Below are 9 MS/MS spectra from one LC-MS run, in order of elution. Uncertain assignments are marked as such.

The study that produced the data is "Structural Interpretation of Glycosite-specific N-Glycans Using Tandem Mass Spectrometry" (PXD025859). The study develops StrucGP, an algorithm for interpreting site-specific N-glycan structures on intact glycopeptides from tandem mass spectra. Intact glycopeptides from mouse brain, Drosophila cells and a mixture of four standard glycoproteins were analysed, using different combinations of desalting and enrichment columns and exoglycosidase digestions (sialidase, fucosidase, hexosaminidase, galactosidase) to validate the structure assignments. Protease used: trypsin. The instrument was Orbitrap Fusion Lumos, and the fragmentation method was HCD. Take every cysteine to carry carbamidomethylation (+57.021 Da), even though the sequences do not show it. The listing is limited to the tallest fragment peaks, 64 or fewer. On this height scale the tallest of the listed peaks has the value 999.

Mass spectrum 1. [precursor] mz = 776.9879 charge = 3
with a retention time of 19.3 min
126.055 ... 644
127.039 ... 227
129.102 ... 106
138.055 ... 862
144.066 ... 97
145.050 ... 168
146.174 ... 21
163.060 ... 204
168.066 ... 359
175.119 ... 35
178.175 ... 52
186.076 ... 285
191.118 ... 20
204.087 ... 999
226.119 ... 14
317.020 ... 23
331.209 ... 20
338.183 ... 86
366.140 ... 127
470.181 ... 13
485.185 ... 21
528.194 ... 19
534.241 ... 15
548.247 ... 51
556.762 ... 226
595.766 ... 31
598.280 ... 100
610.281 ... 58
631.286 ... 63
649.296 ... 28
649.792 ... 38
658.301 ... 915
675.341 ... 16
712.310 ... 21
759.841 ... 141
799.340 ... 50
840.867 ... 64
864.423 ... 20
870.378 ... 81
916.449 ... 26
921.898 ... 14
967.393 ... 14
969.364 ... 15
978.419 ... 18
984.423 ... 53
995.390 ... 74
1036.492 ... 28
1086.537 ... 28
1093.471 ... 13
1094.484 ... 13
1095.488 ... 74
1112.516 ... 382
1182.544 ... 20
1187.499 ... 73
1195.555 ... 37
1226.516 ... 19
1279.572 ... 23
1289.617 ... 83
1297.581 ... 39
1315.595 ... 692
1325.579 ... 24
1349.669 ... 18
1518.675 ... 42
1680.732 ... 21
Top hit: KN(+1216.42)ASNMEYR
Certainty: 0.90
Modifications: an N-glycan of composition HexNAc2Hex5 on N2
Intensity explained: 69%
Bonds covered: 6 of 8
Peak annotations: HexNAc (204.09) | Y1++ (658.30) | HexNAc fragment (138.06) | Y1+ (1315.60) | Y0+ (1112.52) | HexNAc-2H2O (168.07) | HexNAc-H2O (186.08) | Y0++ (556.76) | Y2++ (759.84) | HexHexNAc (366.14) | HexNAc fragment (144.07) | y2+ (338.18) | y7+ (870.38) | Y3++ (840.87) | y8+ (984.42) | y6+ (799.34) | Y2+ (1518.68) | y1+ (175.12) | y5+ (712.31) | Y3+ (1680.73) | Hex2HexNAc (528.19) | b2-NH3+ (226.12) | Y4++ (921.90) | y8-NH3+ (967.39)

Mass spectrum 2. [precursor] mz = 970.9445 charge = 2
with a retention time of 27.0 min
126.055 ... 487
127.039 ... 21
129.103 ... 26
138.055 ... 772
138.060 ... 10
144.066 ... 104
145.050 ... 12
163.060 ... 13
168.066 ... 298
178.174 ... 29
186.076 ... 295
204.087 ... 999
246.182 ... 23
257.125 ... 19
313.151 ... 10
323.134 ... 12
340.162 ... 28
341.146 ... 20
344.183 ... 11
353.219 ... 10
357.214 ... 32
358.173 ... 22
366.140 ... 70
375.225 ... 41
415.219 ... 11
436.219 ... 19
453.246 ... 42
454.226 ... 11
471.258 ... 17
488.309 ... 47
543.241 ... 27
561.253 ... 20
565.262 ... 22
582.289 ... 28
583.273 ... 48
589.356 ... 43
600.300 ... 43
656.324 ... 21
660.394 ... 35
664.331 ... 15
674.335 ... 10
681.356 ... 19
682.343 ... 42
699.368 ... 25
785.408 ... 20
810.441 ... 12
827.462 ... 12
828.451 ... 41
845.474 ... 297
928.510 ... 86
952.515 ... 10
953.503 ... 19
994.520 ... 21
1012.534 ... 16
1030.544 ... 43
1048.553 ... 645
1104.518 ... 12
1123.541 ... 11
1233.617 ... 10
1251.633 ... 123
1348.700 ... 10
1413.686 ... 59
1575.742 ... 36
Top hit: AN(+1095.40)ATIEVK
Certainty: 0.90
Modifications: an N-glycan of composition HexNAc3Hex3 on N2
Intensity explained: 80%
Bonds covered: 6 of 7
Peak annotations: HexNAc (204.09) | HexNAc fragment (138.06) | Y1+ (1048.55) | HexNAc-2H2O (168.07) | Y0+ (845.47) | HexNAc-H2O (186.08) | Y2+ (1251.63) | HexNAc fragment (144.07) | HexHexNAc (366.14) | Y3+ (1413.69) | b6-NH3+ (583.27) | y4+ (488.31) | b6+ (600.30) | y5+ (589.36) | b5-H2O+ (453.25) | b7-NH3+ (682.34) | y3+ (375.23) | Y4+ (1575.74) | y6+ (660.39) | y3-H2O+ (357.21) | b4-H2O+ (340.16) | b6-H2O+ (582.29) | y1-H2O+ (129.10) | b7+ (699.37) | y2+ (246.18) | b4+ (358.17) | b4-NH3+ (341.15) | b7-H2O+ (681.36) | b3+ (257.13) | b5+ (471.26) | int(ATIE) (415.22) | b5-NH3+ (454.23) | int(TIE) (344.18)

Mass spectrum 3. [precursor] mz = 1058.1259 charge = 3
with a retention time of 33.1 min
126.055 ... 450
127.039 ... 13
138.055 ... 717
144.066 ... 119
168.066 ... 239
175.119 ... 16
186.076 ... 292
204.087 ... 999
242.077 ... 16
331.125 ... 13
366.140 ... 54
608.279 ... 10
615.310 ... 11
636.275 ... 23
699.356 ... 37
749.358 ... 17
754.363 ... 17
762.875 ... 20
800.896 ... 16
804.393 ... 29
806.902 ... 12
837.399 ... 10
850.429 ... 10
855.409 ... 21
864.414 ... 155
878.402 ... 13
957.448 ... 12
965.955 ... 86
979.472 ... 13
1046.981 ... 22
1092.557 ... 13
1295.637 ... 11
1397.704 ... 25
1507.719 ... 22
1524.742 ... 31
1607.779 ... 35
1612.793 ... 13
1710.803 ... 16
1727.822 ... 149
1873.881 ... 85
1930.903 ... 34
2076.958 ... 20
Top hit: DSGAPAHLESN(+1647.61)ATVR
Certainty: 0.90
Modifications: an N-glycan of composition HexNAc5Hex3Fuc1 on N11
Intensity explained: 80%
Bonds covered: 5 of 14
Peak annotations: HexNAc (204.09) | HexNAc fragment (138.06) | HexNAc-H2O (186.08) | HexNAc-2H2O (168.07) | Y1++ (864.41) | Y1+ (1727.82) | HexNAc fragment (144.07) | Y2++ (965.96) | Y1+Fuc+ (1873.88) | HexHexNAc (366.14) | Y2+ (1930.90) | Y0+ (1524.74) | b7+ (636.28) | Y3++ (1046.98) | Y0++ (762.88) | Y2+Fuc+ (2076.96) | b8+ (749.36) | b3-H2O+ (242.08) | y1+ (175.12) | b9+ (878.40) | b4+ (331.13) | a7+ (608.28)

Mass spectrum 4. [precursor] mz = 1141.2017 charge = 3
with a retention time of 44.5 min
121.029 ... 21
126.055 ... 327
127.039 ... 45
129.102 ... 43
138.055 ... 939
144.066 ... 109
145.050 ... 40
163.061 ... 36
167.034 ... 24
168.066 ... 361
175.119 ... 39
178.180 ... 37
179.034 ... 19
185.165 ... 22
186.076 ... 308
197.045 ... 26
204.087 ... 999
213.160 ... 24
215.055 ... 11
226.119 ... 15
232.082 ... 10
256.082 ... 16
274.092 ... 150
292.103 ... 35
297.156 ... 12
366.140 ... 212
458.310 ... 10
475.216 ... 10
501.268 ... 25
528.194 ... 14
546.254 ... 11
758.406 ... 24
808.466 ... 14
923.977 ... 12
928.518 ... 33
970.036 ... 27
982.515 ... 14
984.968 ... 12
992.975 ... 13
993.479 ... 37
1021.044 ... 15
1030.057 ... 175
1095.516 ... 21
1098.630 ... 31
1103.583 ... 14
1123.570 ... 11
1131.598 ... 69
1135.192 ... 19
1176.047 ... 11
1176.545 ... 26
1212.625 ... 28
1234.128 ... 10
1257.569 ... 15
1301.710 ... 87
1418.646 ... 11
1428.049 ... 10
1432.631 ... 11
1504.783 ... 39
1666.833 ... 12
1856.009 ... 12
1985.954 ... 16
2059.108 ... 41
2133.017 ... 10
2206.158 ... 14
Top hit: IVASDSGKPSLNQTALVR with an N-glycan of about 1566 Da, composition not settled
Certainty: 0.90
Peak annotations: HexNAc (204.09) | HexNAc fragment (138.06) | HexNAc-2H2O (168.07) | HexNAc-H2O (186.08) | HexHexNAc (366.14) | Y1++ (1030.06) | HexNAc fragment (144.07) | Y2++ (1131.60) | Y1+ (2059.11) | y1+ (175.12) | Y0++ (928.52) | y10+ (1098.63) | Y3++ (1212.63) | b2+ (213.16) | b8+ (758.41) | a2+ (185.17) | Hex2HexNAc (528.19) | y4+ (458.31)

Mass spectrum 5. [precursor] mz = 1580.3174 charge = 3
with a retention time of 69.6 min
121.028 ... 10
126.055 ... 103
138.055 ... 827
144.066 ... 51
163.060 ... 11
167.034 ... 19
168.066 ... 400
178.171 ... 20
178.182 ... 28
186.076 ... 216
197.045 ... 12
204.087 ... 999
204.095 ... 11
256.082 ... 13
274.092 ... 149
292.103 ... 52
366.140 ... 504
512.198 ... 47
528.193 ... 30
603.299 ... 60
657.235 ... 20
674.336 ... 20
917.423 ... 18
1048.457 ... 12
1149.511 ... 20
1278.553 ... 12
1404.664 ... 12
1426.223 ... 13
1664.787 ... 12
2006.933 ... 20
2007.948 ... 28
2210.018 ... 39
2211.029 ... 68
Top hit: AVISMLNETMNEAPEETK carrying about 2732 Da of N-glycan of unsettled composition
Certainty: 0.90
Peak annotations: HexNAc (204.09) | HexNAc fragment (138.06) | HexHexNAc (366.14) | HexNAc-2H2O (168.07) | HexNAc-H2O (186.08) | NeuAc-H2O (274.09) | Y1+ isotope (2211.03) | y5+ (603.30) | NeuAc (292.10) | HexNAc fragment (144.07) | Y1+ (2210.02) | Hex2HexNAc (528.19) | Y0+ isotope (2007.95) | y10+ (1149.51) | Y0+ (2006.93) | y6+ (674.34) | HexHexNAcNeuAc (657.24) | y8+ (917.42) | b13+ (1404.66) | y9+ (1048.46) | y11+ (1278.55)

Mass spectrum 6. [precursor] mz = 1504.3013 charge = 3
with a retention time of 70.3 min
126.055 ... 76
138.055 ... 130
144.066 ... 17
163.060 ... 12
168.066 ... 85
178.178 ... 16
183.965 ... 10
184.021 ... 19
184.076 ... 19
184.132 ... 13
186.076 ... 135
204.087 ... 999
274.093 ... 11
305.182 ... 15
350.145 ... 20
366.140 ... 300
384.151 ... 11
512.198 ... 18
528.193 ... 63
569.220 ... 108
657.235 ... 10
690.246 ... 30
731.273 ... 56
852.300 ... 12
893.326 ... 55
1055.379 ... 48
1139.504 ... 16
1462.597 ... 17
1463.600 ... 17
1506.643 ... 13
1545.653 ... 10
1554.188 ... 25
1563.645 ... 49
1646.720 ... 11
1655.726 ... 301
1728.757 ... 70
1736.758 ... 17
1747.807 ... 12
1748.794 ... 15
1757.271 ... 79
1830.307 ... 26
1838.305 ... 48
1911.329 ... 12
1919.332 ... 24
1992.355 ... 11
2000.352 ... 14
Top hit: unidentified

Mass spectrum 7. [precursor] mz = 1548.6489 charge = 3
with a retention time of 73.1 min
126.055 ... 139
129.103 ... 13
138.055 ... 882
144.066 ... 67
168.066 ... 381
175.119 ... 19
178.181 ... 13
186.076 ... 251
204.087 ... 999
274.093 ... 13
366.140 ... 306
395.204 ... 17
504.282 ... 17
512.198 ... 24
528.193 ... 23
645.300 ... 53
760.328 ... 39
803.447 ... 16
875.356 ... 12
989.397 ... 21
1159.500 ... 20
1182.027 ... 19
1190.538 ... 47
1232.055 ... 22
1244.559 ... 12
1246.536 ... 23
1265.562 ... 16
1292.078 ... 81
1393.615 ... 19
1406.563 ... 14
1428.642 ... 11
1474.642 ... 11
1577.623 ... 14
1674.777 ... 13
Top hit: FKLDWLGNCSGLNDDSYGYR with an N-glycan of about 2264 Da, composition not settled
Certainty: 0.90
Peak annotations: HexNAc (204.09) | HexNAc fragment (138.06) | HexNAc-2H2O (168.07) | HexHexNAc (366.14) | HexNAc-H2O (186.08) | Y1++ (1292.08) | HexNAc fragment (144.07) | y5+ (645.30) | Y0++ (1190.54) | y6+ (760.33) | HexHexNAcFuc (512.20) | Hex2HexNAc (528.19) | y11+ (1246.54) | y8+ (989.40) | y10+ (1159.50) | y1+ (175.12) | Y2++ (1393.62) | b4+ (504.28) | y3+ (395.20) | b6+ (803.45) | y14+ (1577.62) | y12+ (1406.56) | y7+ (875.36) | Y3++ (1474.64)

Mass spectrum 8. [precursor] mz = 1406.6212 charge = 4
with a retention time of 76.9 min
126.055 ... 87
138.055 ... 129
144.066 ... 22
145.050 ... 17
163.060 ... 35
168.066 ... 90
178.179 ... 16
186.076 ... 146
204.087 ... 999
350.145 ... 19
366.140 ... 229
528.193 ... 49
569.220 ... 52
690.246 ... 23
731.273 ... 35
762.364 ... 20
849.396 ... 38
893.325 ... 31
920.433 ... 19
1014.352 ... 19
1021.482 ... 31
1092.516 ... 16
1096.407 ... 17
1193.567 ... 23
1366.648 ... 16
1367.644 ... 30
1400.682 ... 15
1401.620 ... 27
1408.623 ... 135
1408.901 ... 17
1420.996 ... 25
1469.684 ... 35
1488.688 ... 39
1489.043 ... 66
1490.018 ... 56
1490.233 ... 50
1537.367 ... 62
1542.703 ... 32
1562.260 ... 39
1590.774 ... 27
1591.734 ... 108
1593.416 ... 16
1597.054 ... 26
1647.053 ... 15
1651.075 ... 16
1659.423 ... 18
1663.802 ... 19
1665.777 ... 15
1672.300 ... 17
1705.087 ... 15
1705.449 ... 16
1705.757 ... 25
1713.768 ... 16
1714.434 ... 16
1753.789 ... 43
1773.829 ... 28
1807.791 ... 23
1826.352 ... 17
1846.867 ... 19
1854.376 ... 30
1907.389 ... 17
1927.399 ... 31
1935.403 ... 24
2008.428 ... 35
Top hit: LNPNVTLDGDSLVATATATASAEQEGTK, glycosylated (about 2848 Da of glycan, composition uncertain), taking the precursor as the M+1 isotope peak
Certainty: 0.90
Peak annotations: HexNAc (204.09) | HexHexNAc (366.14) | HexNAc-H2O (186.08) | HexNAc fragment (138.06) | HexNAc-2H2O (168.07) | Hex2HexNAc (528.19) | Y1+Fuc++ (1562.26) | y8+ (849.40) | y10+ (1021.48) | Y2++ (1590.77) | y12+ (1193.57) | HexNAc fragment (144.07) | y7+ (762.36) | Y2+Fuc++ (1663.80) | y9+ (920.43) | y11+ (1092.52)

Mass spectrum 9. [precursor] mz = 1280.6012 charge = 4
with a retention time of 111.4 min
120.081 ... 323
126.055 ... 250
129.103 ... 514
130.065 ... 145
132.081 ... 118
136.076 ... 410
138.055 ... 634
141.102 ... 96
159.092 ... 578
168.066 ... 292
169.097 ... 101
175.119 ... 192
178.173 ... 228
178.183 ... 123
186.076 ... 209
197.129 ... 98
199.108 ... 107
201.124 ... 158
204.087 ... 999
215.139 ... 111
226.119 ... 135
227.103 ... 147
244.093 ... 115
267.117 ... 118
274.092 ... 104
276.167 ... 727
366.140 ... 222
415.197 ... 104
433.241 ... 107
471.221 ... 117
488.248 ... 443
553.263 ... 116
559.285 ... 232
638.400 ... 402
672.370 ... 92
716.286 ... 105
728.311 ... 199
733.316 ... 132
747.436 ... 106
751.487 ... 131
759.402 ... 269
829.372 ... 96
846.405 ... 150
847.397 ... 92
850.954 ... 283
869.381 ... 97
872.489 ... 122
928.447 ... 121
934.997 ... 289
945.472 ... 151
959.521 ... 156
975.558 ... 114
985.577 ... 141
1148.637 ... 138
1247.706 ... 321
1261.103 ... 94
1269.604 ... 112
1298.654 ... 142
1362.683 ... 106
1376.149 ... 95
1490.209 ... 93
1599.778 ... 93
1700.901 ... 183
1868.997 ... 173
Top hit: unassigned